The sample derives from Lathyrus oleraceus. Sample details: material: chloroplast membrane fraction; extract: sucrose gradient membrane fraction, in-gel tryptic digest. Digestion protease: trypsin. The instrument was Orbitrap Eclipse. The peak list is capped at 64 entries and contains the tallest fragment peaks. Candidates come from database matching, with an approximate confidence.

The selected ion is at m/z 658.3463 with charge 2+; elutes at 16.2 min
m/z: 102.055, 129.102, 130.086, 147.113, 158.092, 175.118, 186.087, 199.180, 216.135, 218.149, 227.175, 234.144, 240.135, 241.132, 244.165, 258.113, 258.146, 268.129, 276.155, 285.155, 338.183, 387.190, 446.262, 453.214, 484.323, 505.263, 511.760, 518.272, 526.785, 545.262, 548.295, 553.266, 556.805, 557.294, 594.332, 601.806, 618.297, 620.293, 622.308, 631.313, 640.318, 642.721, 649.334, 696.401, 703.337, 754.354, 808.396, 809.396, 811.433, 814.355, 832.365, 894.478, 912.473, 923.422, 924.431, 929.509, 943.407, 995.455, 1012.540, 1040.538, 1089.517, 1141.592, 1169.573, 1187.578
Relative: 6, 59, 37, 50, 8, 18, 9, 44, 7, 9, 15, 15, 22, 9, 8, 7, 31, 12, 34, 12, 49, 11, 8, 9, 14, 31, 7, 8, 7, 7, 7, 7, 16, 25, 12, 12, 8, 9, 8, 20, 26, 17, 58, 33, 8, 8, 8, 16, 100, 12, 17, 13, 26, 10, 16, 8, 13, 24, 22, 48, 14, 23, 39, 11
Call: LITRPDDTQEK
Assignment confidence: firm, 99%
Formula: C55H94N16O21
Calculated mass: 1314.6779 Da
Mass error: +0.1 ppm
Explained intensity: 61%
Bond coverage: 8 of 10
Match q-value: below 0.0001
Protein: adenylate kinase (KIW84_010529, A0A9D5BE43)
Position in protein: 225-235
Precursor neutral mass: 1314.678 Da
Matched peaks: y1 (147.113); y2 (276.155); y4 (505.263); y5 (620.293); y7 (832.365); y9 (1089.517); y9^2 (545.262); y10^2 (601.806); b2 (227.175); b4 (484.323); b6 (696.401); b7 (811.433); b8 (912.473); b9 (1040.538); b10 (1169.573); y1-18 (129.102); y1-17 (130.086); y2-18 (258.146); y3-17 (387.190); y7-18 (814.355); b8-18 (894.478); b9-18^2 (511.760); a2 (199.180); a9 (1012.540); a10 (1141.592); precursor-18^2 (649.334); immonium E (102.055)